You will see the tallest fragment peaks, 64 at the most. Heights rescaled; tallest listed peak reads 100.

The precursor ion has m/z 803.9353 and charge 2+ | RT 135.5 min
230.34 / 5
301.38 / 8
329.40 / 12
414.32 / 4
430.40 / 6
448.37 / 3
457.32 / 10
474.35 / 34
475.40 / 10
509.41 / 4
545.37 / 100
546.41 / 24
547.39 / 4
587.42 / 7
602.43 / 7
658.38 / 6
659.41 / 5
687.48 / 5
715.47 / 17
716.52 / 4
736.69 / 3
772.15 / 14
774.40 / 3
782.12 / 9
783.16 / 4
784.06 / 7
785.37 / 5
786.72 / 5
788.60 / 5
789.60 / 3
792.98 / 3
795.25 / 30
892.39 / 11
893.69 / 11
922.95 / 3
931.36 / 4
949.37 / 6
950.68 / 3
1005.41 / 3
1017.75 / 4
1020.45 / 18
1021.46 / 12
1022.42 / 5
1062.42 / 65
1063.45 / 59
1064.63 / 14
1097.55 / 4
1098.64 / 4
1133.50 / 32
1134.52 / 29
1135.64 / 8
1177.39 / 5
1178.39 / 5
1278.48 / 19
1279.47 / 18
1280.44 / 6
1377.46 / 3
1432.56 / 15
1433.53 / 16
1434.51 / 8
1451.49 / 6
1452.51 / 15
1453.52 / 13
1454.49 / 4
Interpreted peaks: b1 or y6(2+) 329.40, b2 430.40, y4 474.35, y4 M+1 475.40, b3 545.37, b3 M+1 546.41, y5 587.42, b4 602.43, y6 658.38, a5 687.48, b5 715.47, b5 M+1 716.52, a6 774.40, y8 892.39, b7-H2O 931.36, b7 949.37, y9 1005.41, b8 1020.45, b8 M+1 1021.46, y10 1062.42, b9 1133.50, b9 M+1 1134.52, y11 1177.39, y11 M+1 1178.39, y12 1278.48, y12 M+1 1279.47, b12 1432.56, b12 M+1 1433.53
Top hit: (tmt)-VTDGISFAIPSDR - 0.99
Mods: a TMT 6/10/11-plex tag on the N-terminus
Molecular formula: C68[13C]4H116N17[15N]O23
Monoisotopic mass: 1605.8565 Da
Mass error: -0.3 ppm
Bonds covered: 9 of 12
Order not fixed by the main ion series: S6-F7, P10-D12

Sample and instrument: Species: Homo sapiens. Sample details: extract: streptavidin enrichment of proximity-biotinylated plasma membrane proteins. Proteins were subjected to digestion with trypsin. Data were collected with CID fragmentation on Orbitrap Fusion Lumos. Fragment m/z values are accurate only to about 0.5.